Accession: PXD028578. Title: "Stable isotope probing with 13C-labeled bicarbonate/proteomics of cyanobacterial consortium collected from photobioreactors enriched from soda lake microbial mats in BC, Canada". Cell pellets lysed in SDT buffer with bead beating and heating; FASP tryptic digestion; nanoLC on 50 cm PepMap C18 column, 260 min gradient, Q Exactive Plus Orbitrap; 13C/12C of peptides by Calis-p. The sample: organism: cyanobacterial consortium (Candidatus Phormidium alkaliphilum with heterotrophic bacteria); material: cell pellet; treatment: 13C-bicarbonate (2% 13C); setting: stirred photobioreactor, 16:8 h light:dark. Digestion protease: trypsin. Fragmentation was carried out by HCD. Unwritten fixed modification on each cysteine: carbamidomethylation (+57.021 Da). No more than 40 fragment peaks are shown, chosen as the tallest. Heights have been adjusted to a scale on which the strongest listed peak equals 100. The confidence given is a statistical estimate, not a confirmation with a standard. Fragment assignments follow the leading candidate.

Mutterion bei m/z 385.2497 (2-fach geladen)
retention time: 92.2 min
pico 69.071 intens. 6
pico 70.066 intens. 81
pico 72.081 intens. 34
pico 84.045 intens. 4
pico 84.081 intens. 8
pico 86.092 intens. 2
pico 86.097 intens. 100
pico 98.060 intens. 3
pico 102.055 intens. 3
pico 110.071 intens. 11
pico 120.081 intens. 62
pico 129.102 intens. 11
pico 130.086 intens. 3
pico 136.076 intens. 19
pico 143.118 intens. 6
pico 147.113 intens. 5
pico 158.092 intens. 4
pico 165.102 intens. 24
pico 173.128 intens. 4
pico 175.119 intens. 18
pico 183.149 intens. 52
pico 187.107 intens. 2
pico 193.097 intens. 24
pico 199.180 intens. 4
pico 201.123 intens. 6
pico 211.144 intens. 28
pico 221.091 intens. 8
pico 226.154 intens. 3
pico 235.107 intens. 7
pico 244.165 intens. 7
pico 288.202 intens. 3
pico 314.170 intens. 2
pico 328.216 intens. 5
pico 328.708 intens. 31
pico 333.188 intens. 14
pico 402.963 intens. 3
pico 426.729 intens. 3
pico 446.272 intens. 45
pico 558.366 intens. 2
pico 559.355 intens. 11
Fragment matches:
  70.07 immonium P
  86.10 immonium L/I
  158.09 y1-NH3
  173.13 int. IS-CO
  175.12 y1
  183.15 a2
  201.12 int. IS
  211.14 b2
  328.71 y6²⁺
  333.19 y3
  446.27 y4
  559.36 y5
Candidate: IPIISAR (confidence 0.99)
Elemental formula: C35H64N10O9
Monoisotopic mass: 768.4858 Da
Bond coverage: 5 of 6
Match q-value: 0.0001
Neutral mass: 768.485 Da
Residues the ladder does not order: S5-A6